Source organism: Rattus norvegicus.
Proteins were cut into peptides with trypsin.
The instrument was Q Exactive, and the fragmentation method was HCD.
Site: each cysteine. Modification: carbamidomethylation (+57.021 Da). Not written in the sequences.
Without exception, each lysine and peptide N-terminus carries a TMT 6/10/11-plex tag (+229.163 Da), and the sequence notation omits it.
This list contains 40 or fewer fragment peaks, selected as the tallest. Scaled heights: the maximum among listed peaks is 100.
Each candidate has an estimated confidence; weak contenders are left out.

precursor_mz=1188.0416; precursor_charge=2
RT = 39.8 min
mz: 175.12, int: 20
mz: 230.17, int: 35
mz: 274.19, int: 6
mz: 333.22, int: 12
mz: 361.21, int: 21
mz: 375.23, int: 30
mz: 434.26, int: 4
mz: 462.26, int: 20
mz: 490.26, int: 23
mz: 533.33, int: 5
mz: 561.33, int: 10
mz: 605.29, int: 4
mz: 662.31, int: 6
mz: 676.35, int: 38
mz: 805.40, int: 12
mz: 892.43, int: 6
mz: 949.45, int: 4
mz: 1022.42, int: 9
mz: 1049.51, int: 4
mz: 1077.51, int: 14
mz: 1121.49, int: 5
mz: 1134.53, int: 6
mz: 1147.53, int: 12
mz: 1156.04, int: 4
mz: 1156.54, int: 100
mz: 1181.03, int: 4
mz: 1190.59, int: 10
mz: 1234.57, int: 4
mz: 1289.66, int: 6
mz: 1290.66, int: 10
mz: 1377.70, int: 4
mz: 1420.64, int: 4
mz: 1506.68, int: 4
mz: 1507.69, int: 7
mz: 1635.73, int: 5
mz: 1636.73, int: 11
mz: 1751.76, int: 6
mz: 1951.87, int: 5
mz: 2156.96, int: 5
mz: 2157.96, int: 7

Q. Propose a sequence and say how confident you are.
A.
1) MTVDESGQLVSCSM[Oxidation]DDTVR (0.99)

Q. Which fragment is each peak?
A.
y(1) 175.12
y(2) 274.19
y(3) 375.23
y(4) 490.26
y(5) 605.29
b(1) 361.21
b(2) 462.26
b(3) 561.33
b(4) 676.35
b(5) 805.40
b(6) 892.43
b(7) 949.45
b(8) 1077.51
b(9) 1190.59
b(10) 1289.66
y(9)-CH4SO 1022.42
y(10)-CH4SO 1121.49
y(11)-CH4SO 1234.57
y(14)-CH4SO 1506.68
y(15)-CH4SO 1635.73
a(1) 333.22
a(2) 434.26
a(3) 533.33
a(8) 1049.51
precursor-CH4SO++ 1156.04
intact tag 230.17
y(14)-CH4SO 13C 1507.69

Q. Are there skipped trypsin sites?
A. No.

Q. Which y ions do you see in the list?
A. y1, y2, y3, y4 and y5.